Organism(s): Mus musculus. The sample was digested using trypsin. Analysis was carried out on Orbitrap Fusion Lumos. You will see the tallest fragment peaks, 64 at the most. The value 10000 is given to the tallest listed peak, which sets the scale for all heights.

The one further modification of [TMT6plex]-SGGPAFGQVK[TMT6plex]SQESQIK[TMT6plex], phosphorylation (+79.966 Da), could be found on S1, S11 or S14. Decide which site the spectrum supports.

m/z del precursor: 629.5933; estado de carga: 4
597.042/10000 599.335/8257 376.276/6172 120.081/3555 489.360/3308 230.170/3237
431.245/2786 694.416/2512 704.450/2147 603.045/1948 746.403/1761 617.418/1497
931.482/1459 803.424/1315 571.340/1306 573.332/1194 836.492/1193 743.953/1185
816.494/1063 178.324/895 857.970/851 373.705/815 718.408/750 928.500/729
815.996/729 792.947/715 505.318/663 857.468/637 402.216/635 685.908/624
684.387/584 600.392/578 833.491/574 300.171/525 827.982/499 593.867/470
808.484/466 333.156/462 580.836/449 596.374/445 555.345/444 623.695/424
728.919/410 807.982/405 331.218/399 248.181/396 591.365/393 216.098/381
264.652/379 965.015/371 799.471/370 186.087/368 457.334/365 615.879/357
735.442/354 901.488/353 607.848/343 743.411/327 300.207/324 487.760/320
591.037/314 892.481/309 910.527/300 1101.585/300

The site is S11: [TMT6plex]-SGGPAFGQVK[TMT6plex]S[Phospho]QESQIK[TMT6plex]. S11 fits y4 at 704.450 and y5 at 833.491; the alternative, S14, fails to. The signal assigned to b3 at 431.245, b5 at 599.335 and b6 at 746.403 is compatible with S11 and not with S1.

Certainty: secure
Marked peaks:
Imm-F: 120.081
internal GQ: 186.087
internal SQ: 216.098
whole tag: 230.170
internal FGQ: 333.156
y1: 376.276
b3: 431.245
internal VK[TMT6plex]: 457.334
y2: 489.360
a5: 571.340
b5: 599.335
y3-NH3: 600.392
y3: 617.418
y4: 704.450
a6: 718.408
b11-H3PO4 2+: 728.919
y8 2+: 743.411
y9-H3PO4 2+: 743.953
b6: 746.403
y9 2+: 792.947
b7: 803.424
y10-H3PO4 2+: 807.982
y10-H3PO4 2+ 13C: 808.484
y5: 833.491
y11-H3PO4 2+: 836.492
b13-H3PO4 2+: 857.468
b13-H3PO4 2+ 13C: 857.970
b8: 931.482
b15-H3PO4 2+: 965.015